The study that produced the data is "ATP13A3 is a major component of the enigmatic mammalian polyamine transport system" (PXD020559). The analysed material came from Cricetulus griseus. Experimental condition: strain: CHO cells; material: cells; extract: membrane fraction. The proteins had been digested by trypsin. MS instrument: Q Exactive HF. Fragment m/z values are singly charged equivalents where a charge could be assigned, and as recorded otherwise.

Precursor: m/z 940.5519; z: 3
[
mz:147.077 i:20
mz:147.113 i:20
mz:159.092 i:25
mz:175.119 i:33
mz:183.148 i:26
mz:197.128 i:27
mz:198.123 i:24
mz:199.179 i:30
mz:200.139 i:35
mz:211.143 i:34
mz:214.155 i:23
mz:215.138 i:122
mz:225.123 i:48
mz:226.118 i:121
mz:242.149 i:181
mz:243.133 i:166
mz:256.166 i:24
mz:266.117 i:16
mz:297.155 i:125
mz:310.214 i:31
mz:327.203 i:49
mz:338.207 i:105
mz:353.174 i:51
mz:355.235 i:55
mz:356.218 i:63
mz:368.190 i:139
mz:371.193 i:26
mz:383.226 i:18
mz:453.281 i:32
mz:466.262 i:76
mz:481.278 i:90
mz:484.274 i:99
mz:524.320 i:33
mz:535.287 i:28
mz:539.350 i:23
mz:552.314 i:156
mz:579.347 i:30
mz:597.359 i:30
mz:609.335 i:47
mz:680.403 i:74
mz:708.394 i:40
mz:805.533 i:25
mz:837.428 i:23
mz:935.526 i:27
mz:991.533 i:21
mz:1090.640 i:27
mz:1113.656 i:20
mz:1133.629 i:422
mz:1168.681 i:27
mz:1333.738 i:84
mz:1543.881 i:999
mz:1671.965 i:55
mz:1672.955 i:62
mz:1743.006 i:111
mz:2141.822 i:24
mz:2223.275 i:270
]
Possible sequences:
- ELLQIPQAALAKPISIPTNLVSLFSR (0.99)
PTMs: none | Chemical formula: C130H219N33O36 | Matched intensity: 87% | Bonds covered: 13 of 25 | Neutral mass: 2818.634 Da | Order taken from the database: E1-L2, P6-L10, P13-I14, S15-I16, P17-T18, N19-L20, S22-S25
Explained peaks: 175.119 -> y1, 183.148 -> int. IP-CO, 198.123 -> int. PQ-CO, 200.139 -> int. AK, 211.143 -> int. IP, 214.155 -> int. LQ-CO, 215.138 -> a2, 225.123 -> b2-H2O, 226.118 -> int. PQ, 242.149 -> int. LQ, 243.133 -> b2, 256.166 -> int. AAL, 297.155 -> int. PQA, 327.203 -> int. NLV, 338.207 -> b3-H2O, 355.235 -> int. LLQ, 356.218 -> b3, 368.190 -> int. PQAA, 466.262 -> b4-H2O, 481.278 -> int. PQAAL, 484.274 -> b4, 552.314 -> int. PQAALA, 579.347 -> b5-H2O, 597.359 -> b5, 609.335 -> y5, 708.394 -> y6, 935.526 -> y8, 1133.629 -> y10, 1168.681 -> y22²⁺, 1333.738 -> y12, 1543.881 -> y14, 1671.965 -> y15, 1672.955 -> y15 M+1, 1743.006 -> y16, 2223.275 -> y21